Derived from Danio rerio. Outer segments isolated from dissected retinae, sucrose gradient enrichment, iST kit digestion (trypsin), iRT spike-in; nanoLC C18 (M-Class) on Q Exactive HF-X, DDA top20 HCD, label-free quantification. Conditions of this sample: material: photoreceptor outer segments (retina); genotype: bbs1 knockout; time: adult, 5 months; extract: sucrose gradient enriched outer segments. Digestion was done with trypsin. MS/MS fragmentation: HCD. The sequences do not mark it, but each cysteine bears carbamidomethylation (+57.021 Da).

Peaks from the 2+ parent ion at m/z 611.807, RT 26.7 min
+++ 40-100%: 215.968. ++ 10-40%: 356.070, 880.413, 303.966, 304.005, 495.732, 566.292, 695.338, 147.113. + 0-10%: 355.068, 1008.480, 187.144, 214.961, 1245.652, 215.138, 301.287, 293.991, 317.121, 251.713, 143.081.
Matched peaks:
  147.113 y1
  566.292 y5
  695.338 y6
  880.413 y8
  1008.480 y9
  215.138 b2
  495.732 y9-H2O 2+
  187.144 a2
What it could be:
1. ITQNAEGFNTK: 99%
PTMs: none
Calculated monoisotopic mass: 1221.5990 Da
Bonds covered: 5 of 10
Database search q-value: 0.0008
Protein's organism: Danio rerio
Order not shown by the fragments: I1-T2, N4-A5, G7-T10